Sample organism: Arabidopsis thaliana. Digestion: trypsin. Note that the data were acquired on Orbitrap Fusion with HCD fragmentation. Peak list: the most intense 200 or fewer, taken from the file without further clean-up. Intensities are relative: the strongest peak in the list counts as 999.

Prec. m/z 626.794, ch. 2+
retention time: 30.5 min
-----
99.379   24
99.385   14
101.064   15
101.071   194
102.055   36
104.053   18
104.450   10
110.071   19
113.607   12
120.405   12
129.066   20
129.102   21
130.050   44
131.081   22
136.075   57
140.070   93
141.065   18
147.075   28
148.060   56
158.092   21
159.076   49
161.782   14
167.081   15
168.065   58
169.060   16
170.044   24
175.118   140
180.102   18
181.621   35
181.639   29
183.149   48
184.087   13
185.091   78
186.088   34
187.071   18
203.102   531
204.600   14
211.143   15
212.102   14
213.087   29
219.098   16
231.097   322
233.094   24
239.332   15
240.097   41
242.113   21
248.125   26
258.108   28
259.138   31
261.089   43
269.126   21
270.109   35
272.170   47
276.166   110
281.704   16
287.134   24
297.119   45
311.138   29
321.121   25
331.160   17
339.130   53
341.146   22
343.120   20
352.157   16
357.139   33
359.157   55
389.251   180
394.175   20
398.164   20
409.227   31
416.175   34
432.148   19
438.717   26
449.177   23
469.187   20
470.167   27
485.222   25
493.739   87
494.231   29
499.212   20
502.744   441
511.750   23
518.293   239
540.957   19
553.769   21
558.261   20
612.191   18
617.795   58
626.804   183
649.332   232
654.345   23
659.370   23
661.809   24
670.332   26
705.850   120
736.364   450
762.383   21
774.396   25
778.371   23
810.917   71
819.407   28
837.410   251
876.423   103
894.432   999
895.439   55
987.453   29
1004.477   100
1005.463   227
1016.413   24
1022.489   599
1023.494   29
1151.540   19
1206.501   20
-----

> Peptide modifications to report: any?
Nope.

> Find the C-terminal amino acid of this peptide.
Arginine (R).

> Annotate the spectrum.
Q immonium 101.071; E immonium 102.055; M immonium 104.053; int. GT-28 131.081; int. GT-18 141.065; y1-17 158.092; int. GT 159.076; y1 175.118; int. QG 186.088; a2 203.102; b2-18 213.087; b2 231.097; int. ME-28 233.094; int. EQ-18 240.097; int. EQ 258.108; y2-17 259.138; int. ME 261.089; int. QGT-18 269.126; y2 276.166; int. QGT 287.134; a3 331.160; b3-18 341.146; b3 359.157; y3 389.251; b4-18 398.164; b4 416.175; y8-18^2 438.717; b5-18 499.212; y9-18^2 502.744; y9^2 511.750; y4 518.293; y5 649.332; y6 736.364; y7-18 819.407; y7 837.410; y8-18 876.423; y8 894.432; y8+i 895.439; y9-18 1004.477; y9-17 1005.463; y9 1022.489; y9+i 1023.494; y10 1151.540

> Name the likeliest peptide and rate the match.
TEQGTSMELTR (confidence 0.99)

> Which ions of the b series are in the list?
b2, b3 and b4.

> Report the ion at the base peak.
The identity of the m/z 894.432 peak is y8: the last 8 residues (GTSMELTR), charge 1+.